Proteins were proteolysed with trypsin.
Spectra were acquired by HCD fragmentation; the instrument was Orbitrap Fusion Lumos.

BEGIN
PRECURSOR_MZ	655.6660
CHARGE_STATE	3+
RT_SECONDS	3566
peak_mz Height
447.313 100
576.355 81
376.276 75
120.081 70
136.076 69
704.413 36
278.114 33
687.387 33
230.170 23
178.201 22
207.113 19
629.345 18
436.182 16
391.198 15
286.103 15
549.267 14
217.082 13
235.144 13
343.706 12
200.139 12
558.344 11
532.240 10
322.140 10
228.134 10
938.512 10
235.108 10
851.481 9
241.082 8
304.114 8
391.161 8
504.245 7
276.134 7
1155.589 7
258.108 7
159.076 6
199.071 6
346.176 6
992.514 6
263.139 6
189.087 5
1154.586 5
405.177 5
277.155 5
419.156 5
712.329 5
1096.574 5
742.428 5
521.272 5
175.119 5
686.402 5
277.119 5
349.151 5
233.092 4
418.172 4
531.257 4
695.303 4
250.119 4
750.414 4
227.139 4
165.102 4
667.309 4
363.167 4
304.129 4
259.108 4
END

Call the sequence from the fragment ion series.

The neutral mass calculated from the precursor m/z 655.6660 and charge 3+ is 1963.976 Da.

Starting from water plus a proton (19.018), the y series reads from the C-terminus:
y1 376.276: +357.258 = K(+229.16)
y2 447.313: +71.037 = A
y3 576.355: +129.042 = E
y4 704.413: +128.058 = Q
y5 851.481: +147.068 = F
y6 938.512: +87.031 = S
y8 1154.586: +216.074 = tentatively D + T, or E + S, order unknown
What is left from the last y ion to MH+: 810.40 = a gap that this step does not resolve

b ladder from the N-terminus, baseline proton = 1.007:
b2 159.076: +158.069 = tentatively A + S, or G + T, order unknown
b3 322.140: +163.064 = Y
b4 436.182: +114.042 = N
b5 549.267: +113.085 = L/I
b6 712.329: +163.062 = Y

Joining the ladders at b 712.329 and y 1154.586: 99.08 = V

Combined: [158.069 Da]YNLYV[216.074 Da]SFQEAK[TMT6plex]. These steps give only the mass of each gap. L is written for L/I.

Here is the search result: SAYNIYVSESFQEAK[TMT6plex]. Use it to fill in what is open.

SA weighs 158.069, for the gap of 158.069.
SE weighs 216.075, for the gap of 216.074.
Calculated mass 1963.973 Da; observed 1963.976 Da.

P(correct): 99%
Peak annotations:
376.276: y1
447.313: y2
576.355: y3
704.413: y4
851.481: y5
938.512: y6
1154.586: y8
159.076: b2
322.140: b3
436.182: b4
549.267: b5
712.329: b6
558.344: y3-H2O
686.402: y4-H2O
687.387: y4-NH3
343.706: y4-H2O++
304.129: b3-H2O
418.172: b4-H2O
419.156: b4-NH3
531.257: b5-H2O
532.240: b5-NH3
695.303: b6-NH3
521.272: a5
189.087: int. SE-CO
199.071: int. SE-H2O
200.139: int. NI-CO
207.113: int. AY-CO
217.082: int. SE
228.134: int. NI
235.108: int. AY
235.144: int. YV-CO
250.119: int. YN-CO
258.108: int. QE
263.139: int. YV
276.134: int. FQ
277.155: int. IY
278.114: int. YN
286.103: int. SES-H2O
304.114: int. SES
349.151: int. AYN
363.167: int. SFQ
391.198: int. YNI
405.177: int. FQE
120.081: imm(F)
136.076: imm(Y)
230.170: intact tag
1155.589: y8 isotope